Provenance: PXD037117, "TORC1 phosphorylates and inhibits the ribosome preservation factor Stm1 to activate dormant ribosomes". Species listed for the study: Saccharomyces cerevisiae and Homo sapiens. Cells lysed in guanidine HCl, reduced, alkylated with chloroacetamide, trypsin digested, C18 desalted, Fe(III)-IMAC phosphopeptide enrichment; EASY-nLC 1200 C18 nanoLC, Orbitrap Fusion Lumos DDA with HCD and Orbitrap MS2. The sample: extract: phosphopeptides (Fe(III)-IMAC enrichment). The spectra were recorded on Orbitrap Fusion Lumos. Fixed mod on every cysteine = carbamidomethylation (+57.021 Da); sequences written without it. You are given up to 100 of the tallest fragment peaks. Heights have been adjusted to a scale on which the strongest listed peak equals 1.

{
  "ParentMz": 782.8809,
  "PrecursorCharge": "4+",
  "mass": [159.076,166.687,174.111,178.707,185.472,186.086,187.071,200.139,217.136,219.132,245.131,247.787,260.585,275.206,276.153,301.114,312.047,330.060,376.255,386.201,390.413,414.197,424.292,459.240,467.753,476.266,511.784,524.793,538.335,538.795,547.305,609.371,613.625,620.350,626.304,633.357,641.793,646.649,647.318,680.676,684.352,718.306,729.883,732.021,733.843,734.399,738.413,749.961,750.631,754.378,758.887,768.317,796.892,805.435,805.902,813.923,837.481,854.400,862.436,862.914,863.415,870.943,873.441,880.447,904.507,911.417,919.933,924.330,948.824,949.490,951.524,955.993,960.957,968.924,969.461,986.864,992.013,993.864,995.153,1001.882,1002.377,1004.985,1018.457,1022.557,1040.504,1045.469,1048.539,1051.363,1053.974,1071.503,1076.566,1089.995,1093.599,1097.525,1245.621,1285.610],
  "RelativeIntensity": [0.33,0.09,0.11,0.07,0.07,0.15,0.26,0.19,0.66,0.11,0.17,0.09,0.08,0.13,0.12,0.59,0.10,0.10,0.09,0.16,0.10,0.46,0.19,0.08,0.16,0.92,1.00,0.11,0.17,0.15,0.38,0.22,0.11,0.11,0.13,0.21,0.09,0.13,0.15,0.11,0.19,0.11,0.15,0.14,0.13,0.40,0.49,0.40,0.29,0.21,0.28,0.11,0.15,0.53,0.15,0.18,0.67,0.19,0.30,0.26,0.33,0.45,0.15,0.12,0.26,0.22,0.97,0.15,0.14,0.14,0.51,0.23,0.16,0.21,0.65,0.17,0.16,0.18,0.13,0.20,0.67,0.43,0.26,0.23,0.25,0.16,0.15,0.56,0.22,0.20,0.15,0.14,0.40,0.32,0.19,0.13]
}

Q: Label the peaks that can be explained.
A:
| m/z | ion |
|---|---|
| 159.076 | a2+ |
| 186.086 | int AN |
| 187.071 | b2+ |
| 275.206 | y2+ |
| 301.114 | b3+ |
| 376.255 | y3+ |
| 386.201 | a4+ |
| 414.197 | b4+ |
| 424.292 | int KPVV |
| 467.753 | b9-NH3++ |
| 476.266 | b9++ |
| 511.784 | b10++ |
| 538.795 | b11-NH3++ |
| 547.305 | b11++ |
| 633.357 | y5+ |
| 684.352 | y12-H3PO4++ |
| 734.399 | y6+ |
| 738.413 | b7+ |
| 805.435 | y7+ |
| 837.481 | b8+ |
| 862.914 | y15-H3PO4++ |
| 863.415 | y15-H3PO4++ 13C |
| 904.507 | y8+ |
| 919.933 | y16-H3PO4++ |
| 951.524 | b9+ |
| 968.924 | y16++ |
| 969.461 | y17-H3PO4++ |
| 1004.985 | y18-H3PO4++ |
| 1018.457 | y17++ |
| 1022.557 | b10+ |
| 1040.504 | y19-H3PO4++ |
| 1045.469 | y18-NH3++ |
| 1053.974 | y18++ |
| 1071.503 | y9+ |
| 1076.566 | b11-NH3+ |
| 1093.599 | b11+ |
| 1097.525 | y20-H3PO4++ |

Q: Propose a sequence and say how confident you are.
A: DANIKPVVNAAVNDNQS(ph)KVS(ph)VATEQTKK
Posterior probability: 0.99
Alternative assignments: none in contention

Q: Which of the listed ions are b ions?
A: b2, b3, b4, b7, b8, b9, b10 and b11.